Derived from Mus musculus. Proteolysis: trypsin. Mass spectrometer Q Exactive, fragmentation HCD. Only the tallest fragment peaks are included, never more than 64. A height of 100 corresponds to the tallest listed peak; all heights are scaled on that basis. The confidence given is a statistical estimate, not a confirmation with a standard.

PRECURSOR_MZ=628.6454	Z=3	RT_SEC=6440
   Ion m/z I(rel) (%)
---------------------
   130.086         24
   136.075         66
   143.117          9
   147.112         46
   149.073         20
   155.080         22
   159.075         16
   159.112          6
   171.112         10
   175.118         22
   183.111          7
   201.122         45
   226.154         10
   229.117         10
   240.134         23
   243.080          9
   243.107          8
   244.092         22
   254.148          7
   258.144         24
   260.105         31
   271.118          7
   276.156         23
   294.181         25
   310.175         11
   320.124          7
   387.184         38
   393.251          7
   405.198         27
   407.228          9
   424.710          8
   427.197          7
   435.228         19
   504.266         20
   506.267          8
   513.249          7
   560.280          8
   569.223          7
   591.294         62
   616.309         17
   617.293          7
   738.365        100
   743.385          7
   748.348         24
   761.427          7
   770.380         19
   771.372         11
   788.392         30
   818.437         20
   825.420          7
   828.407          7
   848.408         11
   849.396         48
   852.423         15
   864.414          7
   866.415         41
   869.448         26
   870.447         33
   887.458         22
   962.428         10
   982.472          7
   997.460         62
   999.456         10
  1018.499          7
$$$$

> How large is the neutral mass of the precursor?
With 1.00728 as the proton mass, (m/z − 1.00728) × 3 = 1882.914 Da.

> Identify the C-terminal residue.
The residue is lysine (K).

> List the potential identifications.
QKFETPGVMQFSVEEK
Est. probability: 99%

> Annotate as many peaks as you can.
738.365: y6, 997.460: y8, 591.294: y5, 849.396: y7-NH3, 147.112: y1, 201.122: internal-VE-CO, 866.415: y7, 387.184: y3-H2O, 870.447: b8-NH3, 260.105: internal-MQ, 788.392: b7, 405.198: y3, 869.448: b8-H2O, 258.144: y2-H2O, 130.086: y1-NH3, 240.134: b2-NH3, 276.156: y2, 887.458: b8, 155.080: internal-PG, 504.266: y4, 770.380: b7-H2O, 435.228: b8-H2O^2, 616.309: b5-H2O, 771.372: b7-NH3, 848.408: y7-H2O, 229.117: internal-VE, 424.710: y7-H2O^2, 513.249: internal-PGVMQ, 254.148: internal-PGV, 1018.499: b9, 617.293: b5-NH3

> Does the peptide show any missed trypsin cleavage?
n = 1; after K2.

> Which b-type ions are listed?
b7, b8 and b9.

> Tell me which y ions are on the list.
y1, y2, y3, y4, y5, y6, y7 and y8.